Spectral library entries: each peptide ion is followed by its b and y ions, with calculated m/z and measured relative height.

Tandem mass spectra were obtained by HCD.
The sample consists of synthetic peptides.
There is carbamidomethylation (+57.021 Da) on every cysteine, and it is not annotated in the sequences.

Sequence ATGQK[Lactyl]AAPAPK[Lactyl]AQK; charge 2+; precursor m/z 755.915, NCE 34
147.113 6 y1+
173.092 13 b2+
230.114 2 b3+
275.171 3 y2+
346.208 13 y3+
358.172 9 b4+
406.237 1 y7++
483.256 2 b10++
546.325 3 y4+
558.288 9 b5+
629.325 6 b6+
643.377 76 y5+
700.362 4 b7+
714.414 7 y6+
811.467 100 y7+
868.452 2 b9+
882.504 48 y8+
953.541 43 y9+
1153.658 17 y10+
1338.738 2 y12+

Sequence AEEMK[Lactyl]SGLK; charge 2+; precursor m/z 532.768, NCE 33
147.113 34 y1+
201.087 69 b2+
260.197 7 y2+
302.687 2 y5++
317.218 23 y3+
330.130 20 b3+
368.207 3 y6++
404.250 56 y4+
604.366 49 y5+
735.407 48 y6+
864.450 100 y7+
993.492 11 y8+

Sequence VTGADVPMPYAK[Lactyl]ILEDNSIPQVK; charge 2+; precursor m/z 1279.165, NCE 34
147.113 5 y1+
201.123 15 b2+
246.181 9 y2+
258.145 8 b3+
444.209 36 b5+
471.293 100 y4+
543.277 6 b6+
584.377 6 y5+
785.452 9 y7+
900.479 7 y8+
1029.521 5 y9+
1142.605 13 y10+

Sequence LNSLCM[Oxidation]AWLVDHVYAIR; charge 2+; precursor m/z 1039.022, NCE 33
175.119 57 y1+
228.134 35 b2+
288.203 22 y2+
315.166 41 b3+
359.240 23 y3+
428.250 6 b4+
522.303 26 y4+
543.309 6 y9++
621.372 19 y5+
758.431 100 y6+
873.458 61 y7+
972.526 75 y8+
1085.610 100 y9+
1271.690 77 y10+
1342.727 47 y11+
1489.762 11 y12+

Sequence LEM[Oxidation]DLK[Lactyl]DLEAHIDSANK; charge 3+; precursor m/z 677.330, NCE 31
147.113 54 y1+
243.134 100 b2+
261.156 34 y2+
332.193 18 y3+
390.169 18 b3+
392.701 15 y7++
409.702 1 b6++
419.225 36 y4+
428.220 22 y8++
467.215 2 b7++
492.741 20 y9++
505.196 17 b4+
534.252 32 y5+
549.283 45 y10++
606.796 60 y11++
618.280 13 b5+
647.336 34 y6+
706.854 71 y12++
748.869 4 b12++
763.396 23 y13++
784.395 46 y7+
806.382 1 b13++
818.396 6 b6+
820.910 38 y14++
855.432 24 y8+
885.417 4 b15++
894.428 23 y15++
933.423 8 b7+
942.438 2 b16++
958.949 6 y16++
984.474 29 y9+
1046.507 2 b8+
1175.550 1 b9+
1212.585 32 y11+
1383.646 2 b11+
1412.702 14 y12+
1496.730 3 b12+
1525.786 4 y13+
1640.813 1 y14+

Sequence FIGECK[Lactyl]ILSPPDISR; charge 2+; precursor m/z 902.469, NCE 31
175.119 47 y1+
261.160 6 b2+
262.151 7 y2+
318.181 11 b3+
375.235 6 y3+
460.731 2 b7++
560.789 3 b9++
587.315 8 y5+
599.346 1 y10++
679.361 1 y11++
684.367 49 y6+
771.400 40 y7+
807.371 1 b6+
884.484 100 y8+
920.455 8 b7+
997.568 19 y9+
1033.539 4 b8+
1197.684 5 y10+
1357.714 2 y11+
1429.703 1 b12+

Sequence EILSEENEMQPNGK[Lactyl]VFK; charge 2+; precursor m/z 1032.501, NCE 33
147.113 6 y1+
243.134 28 b2+
294.181 14 y2+
356.218 7 b3+
393.250 8 y3+
443.250 2 b4+
572.293 2 b5+
593.366 3 y4+
650.387 12 y5+
701.335 1 b6+
764.430 4 y6+
861.483 100 y7+
944.421 5 b8+
989.541 13 y8+
1120.582 19 y9+
1249.625 8 y10+
1363.667 13 y11+
1492.710 9 y12+
1621.753 3 y13+
1708.785 7 y14+
1821.869 1 y15+

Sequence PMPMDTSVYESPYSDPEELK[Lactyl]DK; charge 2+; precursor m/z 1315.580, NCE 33
147.113 13 y1+
229.101 27 b2+
262.140 18 y2+
462.256 31 y3+
704.383 15 y5+
930.478 100 y7+
1392.653 48 y11+
1479.685 39 y12+
1771.791 31 y14+